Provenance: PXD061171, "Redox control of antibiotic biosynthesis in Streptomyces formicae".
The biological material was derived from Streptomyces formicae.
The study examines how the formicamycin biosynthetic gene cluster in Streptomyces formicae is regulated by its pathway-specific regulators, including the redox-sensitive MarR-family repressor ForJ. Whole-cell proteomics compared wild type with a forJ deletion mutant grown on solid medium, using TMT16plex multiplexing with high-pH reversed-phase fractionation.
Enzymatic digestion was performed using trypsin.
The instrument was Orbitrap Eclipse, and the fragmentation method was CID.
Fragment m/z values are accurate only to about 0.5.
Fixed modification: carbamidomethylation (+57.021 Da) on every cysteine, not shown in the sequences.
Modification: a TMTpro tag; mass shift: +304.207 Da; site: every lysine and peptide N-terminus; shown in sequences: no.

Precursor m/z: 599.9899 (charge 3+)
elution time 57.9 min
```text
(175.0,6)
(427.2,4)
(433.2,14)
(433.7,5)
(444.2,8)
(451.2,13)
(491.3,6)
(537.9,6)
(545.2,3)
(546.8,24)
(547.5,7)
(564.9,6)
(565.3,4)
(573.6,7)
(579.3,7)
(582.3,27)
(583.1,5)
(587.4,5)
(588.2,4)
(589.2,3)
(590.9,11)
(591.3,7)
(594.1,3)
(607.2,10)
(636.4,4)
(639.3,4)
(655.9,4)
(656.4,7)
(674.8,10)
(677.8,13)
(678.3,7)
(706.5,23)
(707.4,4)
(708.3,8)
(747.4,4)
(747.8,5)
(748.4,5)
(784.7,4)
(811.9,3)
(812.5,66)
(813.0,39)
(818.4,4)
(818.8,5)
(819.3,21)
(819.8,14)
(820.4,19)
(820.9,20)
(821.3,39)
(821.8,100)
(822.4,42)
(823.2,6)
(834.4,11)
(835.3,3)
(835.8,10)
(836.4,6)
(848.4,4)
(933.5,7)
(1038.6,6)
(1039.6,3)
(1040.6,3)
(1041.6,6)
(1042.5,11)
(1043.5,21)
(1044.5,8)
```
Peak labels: 812.5 b11 2+, 546.8 b6 2+, 706.5 b9 2+, 433.2 b1, 677.8 b8 2+, 834.4 y7, 674.8 y11-NH3 2+ or y11-H2O 2+, 607.2 y5, 444.2 y4, 708.3 a3, 933.5 y8, 175.0 y1, 848.4 b4-NH3, 427.2 y4-NH3, 835.3 y7 13C
Sequence: QRFEVQVYGPDR, probability 0.99
Modified residues: only the fixed ones | Calculated mass: 1796.9494 Da | Error: -0.9 ppm | Matched intensity: 27% | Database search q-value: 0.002 | Protein match: Ig-like domain repeat protein (KY5_3740, A0A291QB17) | Protein positions: 589-600 | Organism: Streptomyces formicae | Measured neutral mass: 1796.948 Da